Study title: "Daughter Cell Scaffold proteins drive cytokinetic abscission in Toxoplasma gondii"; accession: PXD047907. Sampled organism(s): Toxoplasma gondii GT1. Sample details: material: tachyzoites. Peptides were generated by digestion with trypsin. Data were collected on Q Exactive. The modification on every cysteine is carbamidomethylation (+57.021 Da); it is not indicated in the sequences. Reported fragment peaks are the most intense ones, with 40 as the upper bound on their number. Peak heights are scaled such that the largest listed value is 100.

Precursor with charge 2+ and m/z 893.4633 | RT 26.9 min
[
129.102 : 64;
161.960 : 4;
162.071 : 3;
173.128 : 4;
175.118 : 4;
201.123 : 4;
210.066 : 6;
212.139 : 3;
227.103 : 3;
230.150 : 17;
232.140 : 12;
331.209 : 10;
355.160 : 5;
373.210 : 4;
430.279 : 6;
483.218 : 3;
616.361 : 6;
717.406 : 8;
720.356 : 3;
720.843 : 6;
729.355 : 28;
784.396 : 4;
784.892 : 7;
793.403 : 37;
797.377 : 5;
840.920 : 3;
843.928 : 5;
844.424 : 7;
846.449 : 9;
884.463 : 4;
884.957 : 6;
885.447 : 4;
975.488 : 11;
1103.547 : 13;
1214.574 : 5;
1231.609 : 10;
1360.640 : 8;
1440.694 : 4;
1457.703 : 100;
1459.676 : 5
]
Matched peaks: 173.13 (a2), 175.12 (y1), 201.12 (b2), 212.14 (int TK-H2O), 227.10 (int PE), 230.15 (int TK), 232.14 (y2), 331.21 (y3), 355.16 (int PEQ), 430.28 (y4), 483.22 (int PEQQ), 616.36 (y5), 717.41 (y6), 720.36 (y12-H2O²⁺), 720.84 (y12-NH3²⁺), 729.36 (y12²⁺), 784.40 (y13-H2O²⁺), 784.89 (y13-NH3²⁺), 793.40 (y13²⁺), 843.93 (y14²⁺), 844.42 (y14²⁺ iso1), 846.45 (y7), 884.46 (prec-H2O²⁺), 884.96 (prec-NH3²⁺), 975.49 (y8), 1103.55 (y9), 1214.57 (y10-NH3), 1231.61 (y10), 1360.64 (y11), 1457.70 (y12)
Putative peptide: VTKPEQQEETWVVGR
How sure: 99%
Alternative assignments: -
Chemical formula: C78H124N22O26
Calculated monoisotopic mass: 1784.9057 Da
Backbone bonds with an ion: 14 of 14
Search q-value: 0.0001
From protein: valine--tRNA ligase (TGGT1_253290, S7W1N6)
Precursor neutral mass: 1784.912 Da